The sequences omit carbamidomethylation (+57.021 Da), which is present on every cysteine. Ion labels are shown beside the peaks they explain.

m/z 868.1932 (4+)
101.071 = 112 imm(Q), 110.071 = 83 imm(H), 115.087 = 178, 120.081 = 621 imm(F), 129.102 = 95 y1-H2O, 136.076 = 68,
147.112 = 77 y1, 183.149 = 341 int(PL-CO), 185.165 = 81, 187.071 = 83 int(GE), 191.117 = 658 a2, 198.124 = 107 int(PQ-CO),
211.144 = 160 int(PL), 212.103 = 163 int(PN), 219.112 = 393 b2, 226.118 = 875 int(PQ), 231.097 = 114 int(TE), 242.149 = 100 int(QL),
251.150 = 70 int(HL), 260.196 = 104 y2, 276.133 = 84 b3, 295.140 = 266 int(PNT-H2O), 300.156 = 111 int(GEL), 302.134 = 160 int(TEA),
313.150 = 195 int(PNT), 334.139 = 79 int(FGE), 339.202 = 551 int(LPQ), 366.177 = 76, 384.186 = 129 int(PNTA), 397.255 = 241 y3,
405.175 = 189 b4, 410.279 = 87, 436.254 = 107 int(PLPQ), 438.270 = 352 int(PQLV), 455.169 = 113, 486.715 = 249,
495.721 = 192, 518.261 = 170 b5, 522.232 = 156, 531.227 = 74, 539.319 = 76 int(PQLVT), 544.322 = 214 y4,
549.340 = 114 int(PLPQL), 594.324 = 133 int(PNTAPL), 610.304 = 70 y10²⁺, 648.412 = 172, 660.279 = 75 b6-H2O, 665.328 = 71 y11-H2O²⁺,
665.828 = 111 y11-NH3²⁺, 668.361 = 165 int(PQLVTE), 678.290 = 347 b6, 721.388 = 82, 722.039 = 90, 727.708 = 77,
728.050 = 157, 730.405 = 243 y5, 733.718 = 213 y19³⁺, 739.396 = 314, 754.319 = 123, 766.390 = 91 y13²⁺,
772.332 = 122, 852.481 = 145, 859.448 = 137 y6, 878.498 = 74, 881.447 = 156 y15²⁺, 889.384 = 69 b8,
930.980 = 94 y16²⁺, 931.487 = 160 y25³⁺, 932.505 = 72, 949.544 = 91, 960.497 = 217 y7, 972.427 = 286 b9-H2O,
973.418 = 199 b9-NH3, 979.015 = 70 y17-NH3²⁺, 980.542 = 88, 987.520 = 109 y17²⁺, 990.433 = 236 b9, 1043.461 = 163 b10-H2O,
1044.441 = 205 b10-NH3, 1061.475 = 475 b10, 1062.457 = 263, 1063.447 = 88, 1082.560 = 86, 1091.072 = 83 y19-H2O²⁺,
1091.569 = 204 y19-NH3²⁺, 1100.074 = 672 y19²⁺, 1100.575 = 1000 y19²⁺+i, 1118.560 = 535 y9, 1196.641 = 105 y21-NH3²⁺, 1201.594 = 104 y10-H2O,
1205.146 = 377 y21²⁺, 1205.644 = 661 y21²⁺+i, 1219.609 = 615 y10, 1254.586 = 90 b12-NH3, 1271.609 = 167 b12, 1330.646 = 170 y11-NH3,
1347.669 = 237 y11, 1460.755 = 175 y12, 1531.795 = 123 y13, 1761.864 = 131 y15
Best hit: AFGELCPNTAPLPQLVTEALQTGTTEWFHLK
ID confidence: very strong, 99%
Modifications: only the fixed ones; Molecular formula: C158H241N39O47S; Explained intensity: 83%; Bonds covered: 24 of 30; From protein: Protein unc-13 homolog D (UNC13D, Q70J99); Location: 443-473; Protein's organism: Homo sapiens; Measured neutral mass: 3468.744 Da; Residues the ladder does not order: A1-F2, P7-N8, P11-L12, P13-Q14, T17-E18, G23-T24

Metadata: Sample species: Homo sapiens. Recorded for this sample: material: cell line; strain: OVCA433. Digestion protease: trypsin. The method of fragmentation was HCD.